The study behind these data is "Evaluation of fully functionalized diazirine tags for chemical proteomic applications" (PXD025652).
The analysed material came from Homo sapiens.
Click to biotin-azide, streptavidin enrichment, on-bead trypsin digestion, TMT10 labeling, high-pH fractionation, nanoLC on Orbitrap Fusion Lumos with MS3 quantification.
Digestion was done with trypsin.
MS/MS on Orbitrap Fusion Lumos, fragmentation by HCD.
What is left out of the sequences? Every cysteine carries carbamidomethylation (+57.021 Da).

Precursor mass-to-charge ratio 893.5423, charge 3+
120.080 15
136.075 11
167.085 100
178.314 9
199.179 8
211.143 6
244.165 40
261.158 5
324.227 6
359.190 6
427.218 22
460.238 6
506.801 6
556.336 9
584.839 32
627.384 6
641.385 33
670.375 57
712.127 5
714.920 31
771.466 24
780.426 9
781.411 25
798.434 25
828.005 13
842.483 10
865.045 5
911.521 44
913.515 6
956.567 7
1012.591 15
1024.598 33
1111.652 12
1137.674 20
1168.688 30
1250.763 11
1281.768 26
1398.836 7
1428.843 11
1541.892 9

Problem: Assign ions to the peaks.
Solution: 244.17 is y2, 359.19 is y3, 460.24 is y4, 670.38 is y6, 798.43 is y7, 911.52 is y8, 1024.60 is y9, 1137.67 is y10, 1250.76 is y11, 771.47 is b7, 842.48 is b8, 1012.59 is b10, 506.80 is b10(2+), 1111.65 is b11, 556.34 is b11(2+), 1168.69 is b12, 584.84 is b12(2+), 1281.77 is b13, 641.39 is b13(2+), 1428.84 is b14, 714.92 is b14(2+), 1541.89 is b15, 828.01 is b16(2+), 780.43 is y7-H2O, 781.41 is y7-NH3, 211.14 is internal-PL, 261.16 is internal-LF, 324.23 is internal-PLL, 427.22 is internal-PLTD, 120.08 is F immonium, 136.08 is Y immonium

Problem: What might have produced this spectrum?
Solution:
1) RPLLAGYALGVGLFLLLLQPLTDPK	0.90

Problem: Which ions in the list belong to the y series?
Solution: y2, y3, y4, y6, y7, y8, y9, y10 and y11.